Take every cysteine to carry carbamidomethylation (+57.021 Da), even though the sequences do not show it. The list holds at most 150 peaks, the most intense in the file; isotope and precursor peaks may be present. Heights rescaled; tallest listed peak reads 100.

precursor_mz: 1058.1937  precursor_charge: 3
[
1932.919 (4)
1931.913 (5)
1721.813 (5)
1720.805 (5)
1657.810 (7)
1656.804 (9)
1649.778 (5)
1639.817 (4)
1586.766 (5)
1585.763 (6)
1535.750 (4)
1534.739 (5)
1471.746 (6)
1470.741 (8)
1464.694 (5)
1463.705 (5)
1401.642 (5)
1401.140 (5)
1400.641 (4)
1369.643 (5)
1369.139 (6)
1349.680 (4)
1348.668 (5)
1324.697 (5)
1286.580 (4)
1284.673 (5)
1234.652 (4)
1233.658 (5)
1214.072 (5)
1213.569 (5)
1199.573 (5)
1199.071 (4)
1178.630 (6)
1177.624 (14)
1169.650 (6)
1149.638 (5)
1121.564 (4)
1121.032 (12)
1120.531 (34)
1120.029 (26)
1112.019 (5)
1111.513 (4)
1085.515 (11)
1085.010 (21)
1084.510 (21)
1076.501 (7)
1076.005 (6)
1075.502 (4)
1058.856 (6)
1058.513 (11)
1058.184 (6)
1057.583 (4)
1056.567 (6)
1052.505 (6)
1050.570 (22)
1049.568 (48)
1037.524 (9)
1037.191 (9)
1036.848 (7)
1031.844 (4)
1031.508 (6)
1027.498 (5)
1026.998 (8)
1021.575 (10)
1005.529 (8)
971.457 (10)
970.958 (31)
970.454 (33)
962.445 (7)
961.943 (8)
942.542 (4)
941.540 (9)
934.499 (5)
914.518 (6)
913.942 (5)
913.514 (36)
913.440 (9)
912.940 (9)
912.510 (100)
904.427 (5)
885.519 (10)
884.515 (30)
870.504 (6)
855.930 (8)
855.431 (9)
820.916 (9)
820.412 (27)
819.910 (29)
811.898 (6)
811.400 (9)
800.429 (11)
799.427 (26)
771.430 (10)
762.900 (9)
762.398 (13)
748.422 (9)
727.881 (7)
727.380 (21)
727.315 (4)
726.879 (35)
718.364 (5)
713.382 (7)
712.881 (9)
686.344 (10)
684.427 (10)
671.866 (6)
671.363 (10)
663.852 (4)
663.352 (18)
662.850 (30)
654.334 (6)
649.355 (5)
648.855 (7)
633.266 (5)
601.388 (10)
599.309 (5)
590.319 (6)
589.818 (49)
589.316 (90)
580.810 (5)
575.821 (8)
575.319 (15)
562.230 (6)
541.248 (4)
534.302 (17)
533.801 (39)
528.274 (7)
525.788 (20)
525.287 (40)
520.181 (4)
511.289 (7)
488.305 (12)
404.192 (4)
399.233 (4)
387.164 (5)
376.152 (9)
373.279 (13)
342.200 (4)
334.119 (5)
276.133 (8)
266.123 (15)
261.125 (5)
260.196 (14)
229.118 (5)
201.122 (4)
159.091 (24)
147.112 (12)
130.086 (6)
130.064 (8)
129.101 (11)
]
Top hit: RLEEASLLHQFQADADDIDAWM(ox)LDILK (prob. 0.99)
Theoretical neutral mass: 3171.5547 Da; Error: +1.5 ppm; Explained intensity: 87%; Source protein: Spectrin beta chain, non-erythrocytic 1 (SPTBN1, Q01082); Position in protein: 739-765; Order taken from the database: R1-E3
Fragment annotation: 129.101 (y_1-H2O), 130.086 (y_1-NH3), 147.112 (y_1), 159.091 (immonium W), 201.122 (SL internal), 229.118 (DI internal), 260.196 (y_2), 261.125 (M(ox)L internal), 266.123 (HQ internal), 276.133 (QF internal), 334.119 (WM(ox) internal), 342.200 (LDI internal), 373.279 (y_3), 376.152 (M(ox)LD internal), 399.233 (b_3), 404.192 (QFQ internal), 488.305 (y_4), 520.181 (DAWM(ox) internal), 525.287 (b_9^2), 525.788 (b_9^2 iso1), 528.274 (b_4), 541.248 (HQFQ internal), 562.230 (WM(ox)LD internal), 589.316 (b_10^2), 589.818 (b_10^2 iso1), 590.319 (b_10^2 iso2), 599.309 (b_5), 601.388 (y_5), 654.334 (b_11-NH3^2), 662.850 (b_11^2), 663.352 (b_11^2 iso1), 663.852 (b_11^2 iso2), 684.427 (y_6-CH4SO), 686.344 (b_6), 718.364 (b_12-NH3^2), 726.879 (b_12^2), 727.380 (b_12^2 iso1), 727.881 (b_12^2 iso2), 748.422 (y_6), 762.398 (b_13^2), 762.900 (b_13^2 iso1), 771.430 (a_7), 799.427 (b_7), 800.429 (b_7 iso1), 811.400 (b_14-NH3^2), 811.898 (b_14-NH3^2 iso1), 819.910 (b_14^2), 820.412 (b_14^2 iso1), 820.916 (b_14^2 iso2), 855.431 (b_15^2), 855.930 (b_15^2 iso1), 870.504 (y_7-CH4SO), 884.515 (a_8), 885.519 (a_8 iso1), 904.427 (b_16-NH3^2), 912.510 (b_8), 912.940 (b_16^2), 913.440 (b_16^2 iso1), 913.514 (b_8 iso1), 913.942 (b_16^2 iso2), 914.518 (b_8 iso2), 934.499 (y_7), 941.540 (y_8-CH4SO), 942.542 (y_8-CH4SO iso1), 961.943 (b_17-NH3^2), 962.445 (b_17-NH3^2 iso1), 970.454 (b_17^2), 970.958 (b_17^2 iso1), 971.457 (b_17^2 iso2), 1005.529 (y_8), 1021.575 (a_9), 1026.998 (b_18^2), 1027.498 (b_18^2 iso1), 1036.848 (precursor-CH4SO^3), 1037.191 (precursor-CH4SO^3 iso1), 1037.524 (precursor-CH4SO^3 iso2), 1049.568 (b_9), 1050.570 (b_9 iso1), 1052.505 (precursor-NH3^3), 1056.567 (y_9-CH4SO), 1058.184 (precursor^3), 1058.513 (precursor^3 iso1), 1058.856 (precursor^3 iso2), 1075.502 (b_19-H2O^2), 1076.005 (b_19-NH3^2), 1076.501 (b_19-NH3^2 iso1), 1084.510 (b_19^2), 1085.010 (b_19^2 iso1), 1085.515 (b_19^2 iso2), 1111.513 (b_20-NH3^2), 1112.019 (b_20-NH3^2 iso1), 1120.029 (b_20^2), 1120.531 (b_20^2 iso1), 1121.032 (b_20^2 iso2), 1149.638 (a_10), 1169.650 (y_10-CH4SO), 1177.624 (b_10), 1178.630 (b_10 iso1), 1233.658 (y_10), 1234.652 (y_10 iso1), 1284.673 (y_11-CH4SO), 1286.580 (b_22^2), 1324.697 (b_11), 1348.668 (y_11), 1349.680 (y_11 iso1), 1400.641 (b_24^2), 1401.140 (b_24^2 iso1), 1401.642 (b_24^2 iso2), 1463.705 (y_12), 1470.741 (y_13-CH4SO), 1471.746 (y_13-CH4SO iso1), 1534.739 (y_13), 1535.750 (y_13 iso1), 1585.763 (y_14-CH4SO), 1586.766 (precursor^2), 1649.778 (y_14), 1656.804 (y_15-CH4SO), 1657.810 (y_15-CH4SO iso1), 1720.805 (y_15), 1721.813 (y_15 iso1)

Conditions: Source species: Homo sapiens. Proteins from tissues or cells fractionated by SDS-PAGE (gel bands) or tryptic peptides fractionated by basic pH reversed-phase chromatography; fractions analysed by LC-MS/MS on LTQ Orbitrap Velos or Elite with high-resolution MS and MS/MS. Sample details: clinical group: histologically normal; time: fetal; material: testis; extract: basic reversed-phase peptide fractionation; method: basic reversed-phase fractionation, LTQ Orbitrap Elite; fraction: 24. Digested with trypsin. Tandem mass spectra were obtained by HCD.